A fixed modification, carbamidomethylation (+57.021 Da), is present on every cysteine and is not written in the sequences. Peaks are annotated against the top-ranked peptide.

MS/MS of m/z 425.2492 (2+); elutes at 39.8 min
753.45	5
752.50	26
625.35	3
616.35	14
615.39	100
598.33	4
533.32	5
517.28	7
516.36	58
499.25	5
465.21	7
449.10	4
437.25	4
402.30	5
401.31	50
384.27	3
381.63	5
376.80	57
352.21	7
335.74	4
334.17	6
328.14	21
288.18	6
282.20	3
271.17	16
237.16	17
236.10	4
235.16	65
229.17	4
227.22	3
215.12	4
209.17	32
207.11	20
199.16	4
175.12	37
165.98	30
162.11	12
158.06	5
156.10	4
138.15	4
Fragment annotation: 175.12 y1 +R, 288.18 y2 +L, 516.36 y4 +LD, 615.39 y5 +V, 235.16 b2 +HP, 334.17 b3 +V, 158.06 y1-NH3, 271.17 y2-NH3, 499.25 y4-NH3, 598.33 y5-NH3, 207.11 a2, 517.28 y4 isotope, 616.35 y5 isotope
Candidate peptides: {"HPVLDLR": 0.60, "HPVDLLR": 0.30, "PHVLDLR": 0.05}
Two adjacent residues could be the other way round.

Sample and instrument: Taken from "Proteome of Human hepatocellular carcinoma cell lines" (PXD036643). Sample source (organism): Homo sapiens. The sample: run type: fraction series; strain: HCCLM3; material: cultured cells; health: hepatocellular carcinoma; medium: DMEM with 10% fetal bovine serum; extract: whole-cell lysate tryptic peptides, high-pH reversed-phase fractionated; fraction: 2. Enzymatic digestion was performed using trypsin. Setup: Q Exactive HF, HCD. Expect fragment mass errors of up to 0.5 m/z.